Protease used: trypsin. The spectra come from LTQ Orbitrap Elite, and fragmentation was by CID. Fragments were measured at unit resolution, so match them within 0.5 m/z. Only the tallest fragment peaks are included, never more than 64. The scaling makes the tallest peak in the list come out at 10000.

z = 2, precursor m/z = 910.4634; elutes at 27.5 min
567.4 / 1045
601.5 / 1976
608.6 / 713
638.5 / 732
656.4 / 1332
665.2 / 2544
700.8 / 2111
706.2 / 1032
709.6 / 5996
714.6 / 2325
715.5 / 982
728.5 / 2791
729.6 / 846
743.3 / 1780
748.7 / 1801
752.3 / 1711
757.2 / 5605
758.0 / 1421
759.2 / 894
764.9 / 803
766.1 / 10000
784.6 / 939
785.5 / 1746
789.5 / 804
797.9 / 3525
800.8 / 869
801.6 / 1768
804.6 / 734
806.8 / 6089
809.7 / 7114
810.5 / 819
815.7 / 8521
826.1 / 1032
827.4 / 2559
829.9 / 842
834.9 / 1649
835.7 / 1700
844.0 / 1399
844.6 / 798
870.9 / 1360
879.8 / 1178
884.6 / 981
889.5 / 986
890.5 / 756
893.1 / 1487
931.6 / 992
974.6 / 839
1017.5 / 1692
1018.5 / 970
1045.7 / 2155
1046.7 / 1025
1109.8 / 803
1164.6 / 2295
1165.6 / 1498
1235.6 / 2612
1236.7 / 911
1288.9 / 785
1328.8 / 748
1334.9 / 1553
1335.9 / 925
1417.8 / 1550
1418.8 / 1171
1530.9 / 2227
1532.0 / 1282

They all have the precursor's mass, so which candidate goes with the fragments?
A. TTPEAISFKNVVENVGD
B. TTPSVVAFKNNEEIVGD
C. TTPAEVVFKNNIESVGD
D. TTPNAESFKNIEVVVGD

Answer: B, TTPSVVAFKNNEEIVGD.

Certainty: high
Matched peaks:
766.1	b14^2
815.7	b15^2
809.7	y15^2
709.6	b13^2
1235.6	y11
1164.6	y10
1530.9	b14
1045.7	b10
785.5	b8-H2O
1017.5	y9
1417.8	b13
1165.6	y10 M+1
656.4	b7
1532.0	b14 M+1
1418.8	b13 M+1
567.4	b6-H2O
1046.7	b10 M+1
931.6	b9
889.5	y8
1018.5	y9 M+1
1236.7	y11 M+1
1288.9	b12
638.5	b7-H2O